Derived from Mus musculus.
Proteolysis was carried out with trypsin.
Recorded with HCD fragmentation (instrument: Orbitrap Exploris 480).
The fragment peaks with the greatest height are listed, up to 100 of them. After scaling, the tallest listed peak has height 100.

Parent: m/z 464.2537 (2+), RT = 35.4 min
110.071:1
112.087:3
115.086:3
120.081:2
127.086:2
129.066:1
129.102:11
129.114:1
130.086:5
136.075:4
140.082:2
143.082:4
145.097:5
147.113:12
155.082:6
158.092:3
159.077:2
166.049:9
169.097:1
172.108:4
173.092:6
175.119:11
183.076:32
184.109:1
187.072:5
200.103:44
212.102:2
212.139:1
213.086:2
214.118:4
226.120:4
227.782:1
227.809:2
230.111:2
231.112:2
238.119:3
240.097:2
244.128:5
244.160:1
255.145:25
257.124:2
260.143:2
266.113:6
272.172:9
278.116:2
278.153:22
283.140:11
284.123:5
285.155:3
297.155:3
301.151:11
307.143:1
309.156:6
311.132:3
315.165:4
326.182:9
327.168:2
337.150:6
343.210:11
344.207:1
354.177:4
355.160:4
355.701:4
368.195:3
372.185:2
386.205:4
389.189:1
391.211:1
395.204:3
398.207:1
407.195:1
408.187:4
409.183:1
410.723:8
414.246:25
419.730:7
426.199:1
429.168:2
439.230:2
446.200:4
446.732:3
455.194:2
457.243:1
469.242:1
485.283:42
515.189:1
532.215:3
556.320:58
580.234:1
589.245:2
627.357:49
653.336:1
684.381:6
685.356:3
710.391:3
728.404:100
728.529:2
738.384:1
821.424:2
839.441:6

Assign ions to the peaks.
175.119 [y1 +R] | 272.172 [y2 +P] | 343.210 [y3 +A] | 414.246 [y4 +A] | 485.283 [y5 +A] | 556.320 [y6 +A] | 627.357 [y7 +A] | 728.404 [y8 +T] | 200.103 [b2 +AQ] | 301.151 [b3 +T] | 372.185 [b4 +A] | 158.092 [y1-NH3] | 255.145 [y2-NH3] | 326.182 [y3-NH3] | 710.391 [y8-H2O] | 355.701 [y8-H2O++] | 839.441 [y9-NH3] | 419.730 [y9-H2O++] | 183.076 [b2-NH3] | 283.140 [b3-H2O] | 284.123 [b3-NH3] | 354.177 [b4-H2O] | 355.160 [b4-NH3] | 426.199 [b5-NH3] | 172.108 [a2] | 115.086 [int(AA-CO)] | 143.082 [int(AA)] | 145.097 [int(TA-CO)] | 155.082 [int(TA-H2O)] | 169.097 [int(AP)] | 173.092 [int(TA)] | 212.102 [int(QT-H2O)] | 214.118 [int(AAA)] | 226.120 [int(TAA-H2O)] | 230.111 [int(QT)] | 244.128 [int(TAA)] | 285.155 [int(AAAA)] | 315.165 [int(TAAA)] | 112.087 [imm(R-NH3)] | 129.114 [imm(R)]

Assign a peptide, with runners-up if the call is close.
AQTAAAAAPR
Confidence in the match: 0.99
Other candidates: none in contention